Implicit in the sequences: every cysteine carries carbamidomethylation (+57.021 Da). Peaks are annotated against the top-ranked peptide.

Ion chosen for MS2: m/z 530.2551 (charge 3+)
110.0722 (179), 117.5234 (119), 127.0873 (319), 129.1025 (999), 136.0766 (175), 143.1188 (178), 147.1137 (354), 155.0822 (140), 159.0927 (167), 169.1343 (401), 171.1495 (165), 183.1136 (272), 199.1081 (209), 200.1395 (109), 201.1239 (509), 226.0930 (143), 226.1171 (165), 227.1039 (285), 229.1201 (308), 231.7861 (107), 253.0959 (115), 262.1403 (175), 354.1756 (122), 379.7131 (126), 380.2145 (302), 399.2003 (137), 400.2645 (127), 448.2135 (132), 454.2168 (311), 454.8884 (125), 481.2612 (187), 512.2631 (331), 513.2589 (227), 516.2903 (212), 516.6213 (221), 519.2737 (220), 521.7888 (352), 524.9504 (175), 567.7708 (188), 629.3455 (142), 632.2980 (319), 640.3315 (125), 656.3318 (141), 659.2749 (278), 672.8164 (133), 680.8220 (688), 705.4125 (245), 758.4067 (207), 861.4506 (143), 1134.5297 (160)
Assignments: 147.1137: y1; 262.1403: y2; 399.2003: y3; 1134.5297: y9; 567.7708: y9^2; 632.2980: y10^2; 680.8220: y11^2; 454.2168: y11^3; 229.1201: b2; 129.1025: y1-18; 201.1239: a2; 110.0722: H immonium
Assignment: LDPEATCKQFHDK
Probability: 99%
Mods: only the fixed ones
Elemental formula: C68H105N19O23S
Error: +5.2 ppm
Bonds covered: 6 of 12
From protein: Alpha-fetoprotein-like (LOC110089939, A0A6J0VBV3)
Protein positions: 145-157
Taxon: Pogona vitticeps

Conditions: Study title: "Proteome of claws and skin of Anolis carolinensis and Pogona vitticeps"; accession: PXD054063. Species listed for the study: Anolis carolinensis and Pogona vitticeps. Sample details: material: back skin. Proteins were subjected to digestion with trypsin. Instrument: Orbitrap Exploris 480 (fragmentation by HCD).